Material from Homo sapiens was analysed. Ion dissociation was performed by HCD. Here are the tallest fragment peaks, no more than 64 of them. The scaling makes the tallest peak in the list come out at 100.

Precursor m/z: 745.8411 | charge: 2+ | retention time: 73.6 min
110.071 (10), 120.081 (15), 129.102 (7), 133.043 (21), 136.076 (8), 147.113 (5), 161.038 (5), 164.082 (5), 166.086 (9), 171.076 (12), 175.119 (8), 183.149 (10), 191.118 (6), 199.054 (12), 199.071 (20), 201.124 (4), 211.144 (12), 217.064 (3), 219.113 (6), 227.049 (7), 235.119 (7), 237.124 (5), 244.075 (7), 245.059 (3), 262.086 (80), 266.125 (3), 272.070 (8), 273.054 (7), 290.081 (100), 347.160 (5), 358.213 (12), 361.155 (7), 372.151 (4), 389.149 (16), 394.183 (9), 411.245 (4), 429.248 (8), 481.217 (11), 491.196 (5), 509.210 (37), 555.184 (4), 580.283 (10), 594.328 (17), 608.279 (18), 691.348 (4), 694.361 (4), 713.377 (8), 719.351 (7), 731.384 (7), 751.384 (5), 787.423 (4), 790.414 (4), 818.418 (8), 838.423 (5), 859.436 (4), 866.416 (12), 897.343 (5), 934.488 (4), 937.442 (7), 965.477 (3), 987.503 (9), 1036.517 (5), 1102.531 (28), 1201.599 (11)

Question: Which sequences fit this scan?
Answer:
1) C[Carbamidomethyl]EVN[Deamidated]GAGAHPLFAF, probability 0.99

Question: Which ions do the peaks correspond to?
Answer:
290.081: b_2
262.086: a_2
1102.531: y_11
133.043: a_1
594.328: y_5
389.149: b_3
120.081: imm F
358.213: PLF internal
211.144: PL internal
1201.599: y_12
110.071: imm H
183.149: PL-CO internal
987.503: y_10
166.086: y_1
272.070: b_2-H2O
429.248: PLFA internal
235.119: HP internal
731.384: y_6
361.155: a_3
219.113: y_2-H2O
897.343: b_9
237.124: y_2
266.125: GAH internal

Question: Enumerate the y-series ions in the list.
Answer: y1, y2, y5, y6, y10, y11 and y12.